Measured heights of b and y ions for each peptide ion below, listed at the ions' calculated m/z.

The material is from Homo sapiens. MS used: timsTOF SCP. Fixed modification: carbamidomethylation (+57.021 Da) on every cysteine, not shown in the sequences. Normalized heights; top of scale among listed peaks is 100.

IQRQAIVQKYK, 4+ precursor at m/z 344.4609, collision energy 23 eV
310.1761=100 [y2+]|566.3297=81 [y4+]|438.2711=50 [y3+]|631.3724=49 [y10++]|710.4308=46 [b6+]
469.2825=45 [b8++]|597.3467=39 [b5+]|398.2510=26 [b3+]

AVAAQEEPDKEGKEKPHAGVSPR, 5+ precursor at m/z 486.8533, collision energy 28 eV
515.2936=100 [y5+]|760.4206=82 [y14++]|410.7249=67 [y8++]|586.3307=62 [y6+]|359.2037=54 [y3+]
820.4424=47 [y8+]|603.3411=46 [y11++]|723.3896=39 [y7+]|458.2722=38 [y4+]|866.4604=28 [y16++]

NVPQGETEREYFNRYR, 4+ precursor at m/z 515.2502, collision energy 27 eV
717.3497=100 [y10++]|652.2993=99 [b11++]|459.7327=92 [y6++]|874.4109=77 [y13++]|602.3045=75 [y8++]
494.2834=71 [y3+]|608.3263=67 [y4+]|496.2514=61 [b5+]|810.3817=60 [y12++]|311.1714=55 [b3+]
524.2540=54 [y7++]

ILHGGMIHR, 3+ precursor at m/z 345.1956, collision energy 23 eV
404.2058=100 [y7++]|613.3239=74 [y5+]|312.1779=65 [y2+]|425.2619=55 [y3+]|556.3024=49 [y4+]
609.3177=35 [b6+]|670.3453=32 [y6+]|278.6548=28 [y4++]

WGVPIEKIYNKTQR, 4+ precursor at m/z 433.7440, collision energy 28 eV
646.3631=100 [y5+]|532.3202=99 [y4+]|404.2252=95 [y3+]|1292.7321=45 [y10+]|303.1775=42 [y2+]
343.1765=41 [b3+]|809.4265=34 [y6+]|405.2169=33 [y6++]|810.4509=22 [b7+]|525.8063=19 [y8++]
923.5349=16 [b8+]|1050.6055=13 [y8+]|922.5105=8 [y7+]

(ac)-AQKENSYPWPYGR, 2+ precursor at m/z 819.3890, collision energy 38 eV
775.3886=100 [y6+]|499.2511=73 [b4+]|678.3358=65 [y5+]|242.1135=53 [b2+]|232.1404=35 [y2+]
613.2940=32 [b5+]|1025.4839=30 [y8+]|370.2085=28 [b3+]|700.3260=24 [b6+]|395.2037=23 [y3+]
938.4519=23 [y7+]|1268.5695=16 [y10+]|863.3893=15 [b7+]|492.2565=13 [y4+]

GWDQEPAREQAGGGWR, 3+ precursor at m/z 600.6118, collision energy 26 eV
778.8636=100 [y14++]|544.2732=98 [y10++]|592.7996=90 [y11++]|940.4272=76 [b8+]|244.1080=74 [b2+]
634.7864=61 [b11++]|721.3502=56 [y13++]|603.2997=51 [y6+]|616.2361=46 [b5+]|359.1350=41 [b3+]
731.3583=40 [y7+]|657.3209=23 [y12++]